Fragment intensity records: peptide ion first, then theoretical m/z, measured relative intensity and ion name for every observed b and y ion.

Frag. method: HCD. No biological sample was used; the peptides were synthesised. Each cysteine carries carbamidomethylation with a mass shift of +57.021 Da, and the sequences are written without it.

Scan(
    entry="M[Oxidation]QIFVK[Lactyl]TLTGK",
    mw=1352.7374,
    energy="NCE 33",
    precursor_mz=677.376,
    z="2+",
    peak_list=[(147.113, 18, "y1"), (204.134, 24, "y2"), (276.101, 91, "b2"), (305.182, 30, "y3"), (389.185, 68, "b3"), (418.266, 21, "y4"), (483.287, 5, "y8^2"), (519.314, 35, "y5"), (536.254, 6, "b4"), (719.430, 60, "y6"), (818.498, 40, "y7"), (965.567, 100, "y8"), (1078.651, 54, "y9"), (1206.709, 7, "y10")]
)

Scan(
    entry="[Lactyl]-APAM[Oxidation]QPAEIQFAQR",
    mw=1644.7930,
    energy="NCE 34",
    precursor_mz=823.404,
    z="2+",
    peak_list=[(175.119, 27, "y1"), (241.118, 24, "b2"), (303.178, 7, "y2"), (312.155, 51, "b3"), (374.215, 5, "y3"), (521.283, 14, "y4"), (530.283, 6, "y9^2"), (587.249, 5, "b5"), (649.342, 4, "y5"), (762.426, 10, "y6"), (891.468, 5, "y7"), (962.505, 6, "y8"), (1059.558, 100, "y9"), (1187.617, 12, "y10"), (1272.593, 15, "b11")]
)

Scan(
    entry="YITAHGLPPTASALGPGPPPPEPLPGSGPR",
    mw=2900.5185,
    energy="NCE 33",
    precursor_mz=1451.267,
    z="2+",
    peak_list=[(175.119, 5, "y1"), (1280.663, 26, "b13"), (1450.769, 21, "b15"), (1451.764, 100, "y15")]
)

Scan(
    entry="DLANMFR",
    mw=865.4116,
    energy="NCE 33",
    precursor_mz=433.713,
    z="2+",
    peak_list=[(175.119, 47, "y1"), (229.118, 29, "b2"), (300.155, 1, "b3"), (322.187, 10, "y2"), (453.228, 13, "y3"), (567.271, 36, "y4"), (638.308, 100, "y5")]
)